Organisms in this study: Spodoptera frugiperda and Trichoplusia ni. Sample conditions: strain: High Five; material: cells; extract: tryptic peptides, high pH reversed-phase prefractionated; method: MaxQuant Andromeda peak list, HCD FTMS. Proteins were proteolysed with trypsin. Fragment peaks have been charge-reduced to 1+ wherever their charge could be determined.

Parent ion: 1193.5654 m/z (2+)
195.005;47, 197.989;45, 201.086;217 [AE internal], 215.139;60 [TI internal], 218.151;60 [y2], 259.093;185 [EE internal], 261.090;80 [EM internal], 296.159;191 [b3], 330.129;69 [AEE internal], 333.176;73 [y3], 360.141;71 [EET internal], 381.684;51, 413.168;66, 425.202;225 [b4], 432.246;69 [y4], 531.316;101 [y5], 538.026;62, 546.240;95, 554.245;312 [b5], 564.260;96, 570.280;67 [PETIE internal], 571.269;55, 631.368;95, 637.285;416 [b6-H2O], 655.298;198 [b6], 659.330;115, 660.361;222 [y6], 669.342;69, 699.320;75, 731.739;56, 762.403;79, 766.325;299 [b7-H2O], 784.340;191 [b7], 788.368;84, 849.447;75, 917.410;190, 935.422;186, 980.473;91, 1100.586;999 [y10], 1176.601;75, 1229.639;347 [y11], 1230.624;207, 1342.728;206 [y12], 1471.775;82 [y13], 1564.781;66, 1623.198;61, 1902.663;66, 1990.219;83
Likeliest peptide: (pyro)-QLAEETEMEIEPETIEVVDAK [firm, 99%]
Mods: cyclisation to pyroglutamate on the N-terminus
Elemental formula: C102H164N22O41S
Theoretical neutral mass: 2385.1145 Da
Mass error: +0.7 ppm
Share of listed intensity explained: 68%
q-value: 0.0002
Protein's organism: Trichoplusia ni
Observed mass: 2385.116 Da
Order not fixed by the main ion series: Q1-A3, P12-I15, A20-K21